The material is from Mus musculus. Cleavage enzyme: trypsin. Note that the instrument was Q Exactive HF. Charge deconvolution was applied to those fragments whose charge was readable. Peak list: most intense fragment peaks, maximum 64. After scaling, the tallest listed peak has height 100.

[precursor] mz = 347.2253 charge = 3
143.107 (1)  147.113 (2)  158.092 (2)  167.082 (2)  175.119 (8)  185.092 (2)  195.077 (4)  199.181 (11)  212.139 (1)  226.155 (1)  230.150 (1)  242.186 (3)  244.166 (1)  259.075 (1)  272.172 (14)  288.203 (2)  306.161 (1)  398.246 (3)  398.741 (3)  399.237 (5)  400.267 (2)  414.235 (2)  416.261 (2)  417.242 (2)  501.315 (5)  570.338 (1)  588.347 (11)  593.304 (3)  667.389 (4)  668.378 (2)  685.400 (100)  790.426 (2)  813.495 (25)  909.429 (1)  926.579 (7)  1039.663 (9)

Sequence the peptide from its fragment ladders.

At charge 3+, a precursor m/z of 347.2253 gives a neutral mass of 1038.654 Da.

y series, C-terminal residue first, counted from water plus a proton (19.018):
y1 175.119: +156.101 = R
y2 272.172: +97.053 = P
y3 400.267: +128.095 = K
y4 501.315: +101.048 = T
y5 588.347: +87.032 = S
y6 685.400: +97.053 = P
y7 813.495: +128.095 = K
y8 926.579: +113.084 = L/I
From the last y ion up to MH+: 113.08 = L/I

Match = LLKPSTKPR, mass (calc.) = 1038.655 Da. The ladders do not distinguish L from I.

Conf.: 99%
Assigned peaks: 158.092 y1-NH3, 167.082 internal-PS-H2O, 175.119 y1, 185.092 internal-PS, 199.181 a2, 212.139 internal-TK-H2O, 226.155 internal-KP, 230.150 internal-TK, 242.186 internal-LK, 272.172 y2, 398.246 y7-H2O^2, 398.741 y7-NH3^2, 400.267 y3, 414.235 internal-KPST, 501.315 y4, 570.338 y5-H2O, 588.347 y5, 667.389 y6-H2O, 668.378 y6-NH3, 685.400 y6, 813.495 y7, 926.579 y8, 1039.663 precursor